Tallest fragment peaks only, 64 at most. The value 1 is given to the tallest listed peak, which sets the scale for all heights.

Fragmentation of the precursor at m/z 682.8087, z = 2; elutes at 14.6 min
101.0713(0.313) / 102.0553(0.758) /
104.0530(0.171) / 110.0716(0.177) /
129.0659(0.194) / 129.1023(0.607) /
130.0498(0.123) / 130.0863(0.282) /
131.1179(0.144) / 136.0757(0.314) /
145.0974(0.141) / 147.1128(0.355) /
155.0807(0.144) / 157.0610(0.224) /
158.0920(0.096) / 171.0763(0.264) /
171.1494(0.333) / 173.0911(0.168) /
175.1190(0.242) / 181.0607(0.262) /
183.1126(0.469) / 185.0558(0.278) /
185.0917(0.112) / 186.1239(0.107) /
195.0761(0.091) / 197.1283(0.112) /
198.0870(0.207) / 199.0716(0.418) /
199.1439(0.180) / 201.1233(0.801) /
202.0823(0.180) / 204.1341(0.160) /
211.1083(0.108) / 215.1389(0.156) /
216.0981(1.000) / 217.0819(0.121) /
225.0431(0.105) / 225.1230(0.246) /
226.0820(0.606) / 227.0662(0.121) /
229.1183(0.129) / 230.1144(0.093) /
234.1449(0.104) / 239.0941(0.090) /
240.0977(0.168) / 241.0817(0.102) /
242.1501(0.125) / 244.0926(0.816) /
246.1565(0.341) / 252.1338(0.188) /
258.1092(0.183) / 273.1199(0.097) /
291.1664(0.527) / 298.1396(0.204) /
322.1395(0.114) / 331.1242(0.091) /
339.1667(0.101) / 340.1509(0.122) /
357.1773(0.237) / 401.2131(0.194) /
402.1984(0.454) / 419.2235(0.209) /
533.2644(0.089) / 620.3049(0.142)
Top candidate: NELQEMSNQGSK, 0.99
Modified residues: none; Formula: C53H89N17O23S; Monoisotopic mass: 1363.6038 Da; Intensity explained: 46%; Bonds covered: 8 of 11; Protein match: Clusterin (CLU, P10909); Measured neutral mass: 1363.603 Da
Identified fragments:
101.0713(0.313) = immonium Q / 102.0553(0.758) = immonium E /
104.0530(0.171) = immonium M / 110.0716(0.177) = none /
129.0659(0.194) = none / 129.1023(0.607) = y1-H2O /
130.0498(0.123) = none / 130.0863(0.282) = y1-NH3 /
131.1179(0.144) = none / 136.0757(0.314) = none /
145.0974(0.141) = none / 147.1128(0.355) = y1 /
155.0807(0.144) = none / 157.0610(0.224) = none /
158.0920(0.096) = none / 171.0763(0.264) = none /
171.1494(0.333) = none / 173.0911(0.168) = none /
175.1190(0.242) = none / 181.0607(0.262) = none /
183.1126(0.469) = none / 185.0558(0.278) = none /
185.0917(0.112) = none / 186.1239(0.107) = none /
195.0761(0.091) = none / 197.1283(0.112) = none /
198.0870(0.207) = none / 199.0716(0.418) = none /
199.1439(0.180) = none / 201.1233(0.801) = none /
202.0823(0.180) = none / 204.1341(0.160) = none /
211.1083(0.108) = none / 215.1389(0.156) = none /
216.0981(1.000) = a2 / 217.0819(0.121) = none /
225.0431(0.105) = none / 225.1230(0.246) = none /
226.0820(0.606) = b2-H2O / 227.0662(0.121) = b2-NH3 /
229.1183(0.129) = none / 230.1144(0.093) = none /
234.1449(0.104) = y2 / 239.0941(0.090) = none /
240.0977(0.168) = none / 241.0817(0.102) = none /
242.1501(0.125) = none / 244.0926(0.816) = b2 /
246.1565(0.341) = none / 252.1338(0.188) = none /
258.1092(0.183) = none / 273.1199(0.097) = int QGS /
291.1664(0.527) = y3 / 298.1396(0.204) = none /
322.1395(0.114) = none / 331.1242(0.091) = none /
339.1667(0.101) = b3-H2O / 340.1509(0.122) = b3-NH3 /
357.1773(0.237) = b3 / 401.2131(0.194) = y4-H2O /
402.1984(0.454) = y4-NH3 / 419.2235(0.209) = y4 /
533.2644(0.089) = y5 / 620.3049(0.142) = y6

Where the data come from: Taxonomy: Homo sapiens. Fragmentation was carried out by HCD.